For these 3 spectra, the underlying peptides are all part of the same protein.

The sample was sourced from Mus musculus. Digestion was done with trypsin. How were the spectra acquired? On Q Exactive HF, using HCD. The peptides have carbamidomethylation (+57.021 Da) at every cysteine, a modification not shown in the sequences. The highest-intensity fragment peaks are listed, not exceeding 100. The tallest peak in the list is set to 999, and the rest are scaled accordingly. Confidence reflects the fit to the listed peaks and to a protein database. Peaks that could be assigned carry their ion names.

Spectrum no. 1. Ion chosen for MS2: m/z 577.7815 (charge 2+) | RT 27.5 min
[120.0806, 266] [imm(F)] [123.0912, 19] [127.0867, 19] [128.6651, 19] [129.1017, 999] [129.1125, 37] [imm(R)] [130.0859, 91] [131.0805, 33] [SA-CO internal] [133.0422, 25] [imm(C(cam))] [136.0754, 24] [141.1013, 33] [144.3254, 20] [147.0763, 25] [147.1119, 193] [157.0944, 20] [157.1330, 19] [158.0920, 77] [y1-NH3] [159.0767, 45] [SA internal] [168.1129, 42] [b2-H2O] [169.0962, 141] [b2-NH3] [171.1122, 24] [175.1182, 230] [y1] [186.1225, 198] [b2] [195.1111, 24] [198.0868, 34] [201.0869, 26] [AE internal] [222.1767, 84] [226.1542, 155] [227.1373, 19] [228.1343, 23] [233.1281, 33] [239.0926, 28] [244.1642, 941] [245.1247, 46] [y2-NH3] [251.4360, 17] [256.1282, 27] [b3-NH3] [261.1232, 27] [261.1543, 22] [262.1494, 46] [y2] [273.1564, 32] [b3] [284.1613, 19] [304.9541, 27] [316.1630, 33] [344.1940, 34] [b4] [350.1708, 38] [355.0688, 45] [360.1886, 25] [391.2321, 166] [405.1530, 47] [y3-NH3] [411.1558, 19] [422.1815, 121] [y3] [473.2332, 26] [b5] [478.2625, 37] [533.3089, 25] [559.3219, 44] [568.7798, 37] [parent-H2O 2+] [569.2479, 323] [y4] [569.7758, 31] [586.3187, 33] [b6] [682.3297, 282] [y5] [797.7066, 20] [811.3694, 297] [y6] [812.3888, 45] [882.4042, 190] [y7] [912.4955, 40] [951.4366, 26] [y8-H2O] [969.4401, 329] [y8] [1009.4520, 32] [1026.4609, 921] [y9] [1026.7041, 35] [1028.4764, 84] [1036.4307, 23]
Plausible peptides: {"KGSAELFCSR": "very strong"}

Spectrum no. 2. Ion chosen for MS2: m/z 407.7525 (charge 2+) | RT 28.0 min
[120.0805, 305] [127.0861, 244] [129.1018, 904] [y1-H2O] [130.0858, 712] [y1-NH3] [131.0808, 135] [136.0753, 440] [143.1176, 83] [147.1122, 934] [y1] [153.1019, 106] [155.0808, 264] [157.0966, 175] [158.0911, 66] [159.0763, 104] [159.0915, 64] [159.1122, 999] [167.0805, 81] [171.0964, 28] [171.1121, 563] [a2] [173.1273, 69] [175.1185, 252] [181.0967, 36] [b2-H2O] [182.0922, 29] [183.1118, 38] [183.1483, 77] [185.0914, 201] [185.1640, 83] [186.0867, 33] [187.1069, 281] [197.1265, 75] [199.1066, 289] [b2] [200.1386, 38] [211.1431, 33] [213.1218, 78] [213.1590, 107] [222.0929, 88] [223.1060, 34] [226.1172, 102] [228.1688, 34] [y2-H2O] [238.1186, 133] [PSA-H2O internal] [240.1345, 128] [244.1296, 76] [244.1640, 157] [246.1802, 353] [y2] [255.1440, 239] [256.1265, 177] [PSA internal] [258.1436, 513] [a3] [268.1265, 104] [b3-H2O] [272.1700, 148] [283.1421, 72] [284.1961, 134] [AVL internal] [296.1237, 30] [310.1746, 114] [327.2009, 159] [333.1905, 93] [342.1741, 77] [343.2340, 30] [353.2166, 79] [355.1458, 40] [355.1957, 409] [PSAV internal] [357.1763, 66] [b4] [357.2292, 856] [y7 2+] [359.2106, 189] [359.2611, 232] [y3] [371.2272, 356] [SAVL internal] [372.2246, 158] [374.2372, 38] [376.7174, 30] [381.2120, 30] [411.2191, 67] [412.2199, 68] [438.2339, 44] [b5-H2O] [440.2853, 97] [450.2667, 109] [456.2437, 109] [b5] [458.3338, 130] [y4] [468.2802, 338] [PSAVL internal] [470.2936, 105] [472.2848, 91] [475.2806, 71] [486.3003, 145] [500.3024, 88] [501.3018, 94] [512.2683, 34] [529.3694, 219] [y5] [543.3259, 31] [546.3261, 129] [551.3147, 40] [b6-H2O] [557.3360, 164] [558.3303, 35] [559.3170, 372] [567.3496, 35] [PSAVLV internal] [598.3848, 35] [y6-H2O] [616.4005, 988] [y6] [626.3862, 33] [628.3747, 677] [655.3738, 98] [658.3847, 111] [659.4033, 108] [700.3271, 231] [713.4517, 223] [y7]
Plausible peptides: {"TPSAVLVK": "very strong"}

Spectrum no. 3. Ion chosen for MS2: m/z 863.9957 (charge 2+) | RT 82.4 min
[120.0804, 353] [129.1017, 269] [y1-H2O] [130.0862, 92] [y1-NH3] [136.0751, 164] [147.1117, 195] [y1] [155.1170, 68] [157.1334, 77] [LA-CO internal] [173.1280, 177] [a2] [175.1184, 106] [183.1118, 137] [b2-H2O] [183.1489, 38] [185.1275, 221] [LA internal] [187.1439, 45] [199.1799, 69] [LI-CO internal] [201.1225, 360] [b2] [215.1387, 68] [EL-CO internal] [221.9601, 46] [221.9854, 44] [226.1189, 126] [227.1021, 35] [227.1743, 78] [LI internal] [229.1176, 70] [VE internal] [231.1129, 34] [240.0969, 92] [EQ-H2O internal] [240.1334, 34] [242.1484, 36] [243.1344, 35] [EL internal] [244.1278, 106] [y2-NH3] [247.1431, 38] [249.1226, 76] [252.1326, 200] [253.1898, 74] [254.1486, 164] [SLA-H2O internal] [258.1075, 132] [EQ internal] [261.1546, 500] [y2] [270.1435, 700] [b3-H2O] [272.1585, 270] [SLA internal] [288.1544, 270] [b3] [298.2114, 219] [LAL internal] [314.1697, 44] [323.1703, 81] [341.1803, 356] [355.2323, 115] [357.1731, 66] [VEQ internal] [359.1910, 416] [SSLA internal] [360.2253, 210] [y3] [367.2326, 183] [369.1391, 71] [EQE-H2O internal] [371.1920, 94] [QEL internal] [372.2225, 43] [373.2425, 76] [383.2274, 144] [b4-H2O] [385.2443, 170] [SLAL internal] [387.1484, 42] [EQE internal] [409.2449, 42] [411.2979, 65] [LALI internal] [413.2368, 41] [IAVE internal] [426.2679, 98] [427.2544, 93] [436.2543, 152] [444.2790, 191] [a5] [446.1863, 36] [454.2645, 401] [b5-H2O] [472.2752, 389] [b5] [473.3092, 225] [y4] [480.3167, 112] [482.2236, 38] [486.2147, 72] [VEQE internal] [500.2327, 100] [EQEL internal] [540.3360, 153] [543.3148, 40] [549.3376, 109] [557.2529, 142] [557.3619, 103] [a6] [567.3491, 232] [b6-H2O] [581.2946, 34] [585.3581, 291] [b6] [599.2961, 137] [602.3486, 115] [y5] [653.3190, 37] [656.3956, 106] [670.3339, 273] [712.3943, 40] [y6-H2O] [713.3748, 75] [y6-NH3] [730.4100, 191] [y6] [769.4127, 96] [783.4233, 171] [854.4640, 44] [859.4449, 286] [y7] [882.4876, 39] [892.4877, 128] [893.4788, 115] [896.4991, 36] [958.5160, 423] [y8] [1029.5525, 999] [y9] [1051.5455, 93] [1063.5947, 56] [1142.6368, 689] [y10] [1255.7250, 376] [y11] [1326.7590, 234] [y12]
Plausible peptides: {"LSSLALIAVEQELVNK": "very strong"}

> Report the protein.
Zinc finger, MYM domain containing 1 (Zmym1, Q3TJB1).

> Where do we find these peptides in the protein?
KGSAELFCSR (31-40), TPSAVLVK (510-517), LSSLALIAVEQELVNK (947-962).

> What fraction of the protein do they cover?
34 of 983 amino acid residues (3%).